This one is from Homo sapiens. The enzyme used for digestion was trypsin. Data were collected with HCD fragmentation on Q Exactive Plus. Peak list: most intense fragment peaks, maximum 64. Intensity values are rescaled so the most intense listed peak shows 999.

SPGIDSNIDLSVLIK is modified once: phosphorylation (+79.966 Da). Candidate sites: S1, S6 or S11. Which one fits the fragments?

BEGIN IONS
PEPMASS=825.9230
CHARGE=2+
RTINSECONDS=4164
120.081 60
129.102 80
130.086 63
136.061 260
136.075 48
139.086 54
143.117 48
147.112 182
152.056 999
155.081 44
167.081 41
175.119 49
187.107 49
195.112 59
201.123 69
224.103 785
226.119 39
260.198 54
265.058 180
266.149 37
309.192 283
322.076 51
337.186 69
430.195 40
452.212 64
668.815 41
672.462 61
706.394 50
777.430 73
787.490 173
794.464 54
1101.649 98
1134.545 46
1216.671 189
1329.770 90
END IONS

The peptide is S(ph)PGIDSNIDLSVLIK, with the modification on S1. b2 at 265.058, y10 at 1101.649 and y11 at 1216.671 will fit S1 but will not fit S6. S1 accounts for b2 at 265.058, y7 at 787.490 and y11 at 1216.671, which S11 cannot do.

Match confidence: 99%
Fragment ions: 129.102 = y1-H2O; 130.086 = y1-NH3; 147.112 = y1; 155.081 = PG internal; 167.081 = b2-H3PO4; 187.107 = SV internal; 201.123 = LS internal; 224.103 = b3-H3PO4; 260.198 = y2; 265.058 = b2; 322.076 = b3; 337.186 = b4-H3PO4; 430.195 = IDSN internal; 452.212 = b5-H3PO4; 672.462 = y6; 787.490 = y7; 1101.649 = y10; 1216.671 = y11; 1329.770 = y12